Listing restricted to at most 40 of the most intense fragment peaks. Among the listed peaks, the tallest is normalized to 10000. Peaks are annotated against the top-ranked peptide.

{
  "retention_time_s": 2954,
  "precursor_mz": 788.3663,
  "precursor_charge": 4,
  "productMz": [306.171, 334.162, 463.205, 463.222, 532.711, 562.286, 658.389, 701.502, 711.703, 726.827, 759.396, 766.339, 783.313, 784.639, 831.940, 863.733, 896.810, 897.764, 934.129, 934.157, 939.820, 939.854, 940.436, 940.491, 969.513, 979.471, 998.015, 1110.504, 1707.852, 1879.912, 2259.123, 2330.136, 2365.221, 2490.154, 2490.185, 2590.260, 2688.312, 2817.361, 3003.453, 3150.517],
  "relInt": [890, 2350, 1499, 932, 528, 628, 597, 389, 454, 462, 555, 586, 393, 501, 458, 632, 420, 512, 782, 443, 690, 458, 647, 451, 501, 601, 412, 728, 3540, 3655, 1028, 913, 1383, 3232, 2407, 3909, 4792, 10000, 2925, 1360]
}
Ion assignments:
334.16  b2
463.21  b3
658.39  y5
1707.85  y15
2259.12  y20
2330.14  y21
2490.15  y22
2688.31  y24
2817.36  y25
3003.45  y26
3150.52  p
Sequence: FWEVVC[+57.0215]AEHGIDPTGRYTGDSDLQLER, strong
Mods: carbamidomethylation on C6 | Formula: C137H204N38O46S | Precursor mass error: -4.8 ppm | Matched intensity: 56% | Cleavages seen: 8 of 26 | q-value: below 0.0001

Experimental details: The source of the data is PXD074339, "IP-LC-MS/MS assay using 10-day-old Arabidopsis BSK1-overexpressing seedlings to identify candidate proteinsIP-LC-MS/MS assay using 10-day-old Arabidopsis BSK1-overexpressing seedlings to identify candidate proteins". Sampled organism(s): Arabidopsis thaliana. The peptides come from proteins digested with trypsin. The spectra come from timsTOF Pro, and fragmentation was by CID.